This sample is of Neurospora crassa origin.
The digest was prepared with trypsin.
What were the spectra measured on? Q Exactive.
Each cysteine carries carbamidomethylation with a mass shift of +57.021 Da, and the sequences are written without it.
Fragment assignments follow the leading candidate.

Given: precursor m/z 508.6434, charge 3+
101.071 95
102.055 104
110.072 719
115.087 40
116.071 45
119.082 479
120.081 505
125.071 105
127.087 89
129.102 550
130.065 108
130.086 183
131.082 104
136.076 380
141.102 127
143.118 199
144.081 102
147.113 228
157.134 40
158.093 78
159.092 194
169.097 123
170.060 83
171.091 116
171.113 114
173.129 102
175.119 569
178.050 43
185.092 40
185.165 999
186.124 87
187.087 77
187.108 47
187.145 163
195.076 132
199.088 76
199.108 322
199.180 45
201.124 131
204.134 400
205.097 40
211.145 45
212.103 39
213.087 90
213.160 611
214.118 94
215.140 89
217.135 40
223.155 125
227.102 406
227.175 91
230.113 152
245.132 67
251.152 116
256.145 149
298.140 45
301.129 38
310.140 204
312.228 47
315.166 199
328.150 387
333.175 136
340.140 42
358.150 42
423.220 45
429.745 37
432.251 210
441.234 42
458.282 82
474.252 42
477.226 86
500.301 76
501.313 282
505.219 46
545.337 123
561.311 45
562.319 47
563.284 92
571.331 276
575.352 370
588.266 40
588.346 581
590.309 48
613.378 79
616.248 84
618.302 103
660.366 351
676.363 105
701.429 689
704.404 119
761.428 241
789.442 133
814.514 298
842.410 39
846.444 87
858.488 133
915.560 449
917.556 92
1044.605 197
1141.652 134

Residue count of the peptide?
Peptide length = 14 residues.

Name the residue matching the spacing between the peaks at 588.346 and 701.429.
The interval measures 113.083 and matches leucine or isoleucine (L/I), residue mass 113.084.

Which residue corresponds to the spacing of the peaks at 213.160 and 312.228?
gap=99.068; residue=valine (V); residue mass=99.068

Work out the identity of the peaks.
102.055: imm(E)
158.093: y_1-NH3
175.119: y_1
185.165: a_2
213.160: b_2
298.140: internal APE
310.140: internal PET-H2O
312.228: b_3
328.150: internal PET
441.234: internal PETI
458.282: y_8^2
501.313: y_4
571.331: y_10^2
588.346: y_5
701.429: y_6
814.514: y_7
915.560: y_8
1044.605: y_9
1141.652: y_10

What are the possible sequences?
VLVAPETILSPTKR (near certain, 99%)

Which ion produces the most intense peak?
That peak, m/z 185.165, is a_2: the first 2 residues (VL), charge 1+, minus CO.

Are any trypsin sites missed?
Cleavage was missed after K13, for a total of 1.

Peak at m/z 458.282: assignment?
m/z 458.282 corresponds to y_8^2, i.e. the last 8 residues (TILSPTKR), charge 2+.

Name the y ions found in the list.
y1, y4, y5, y6, y7, y8, y9 and y10.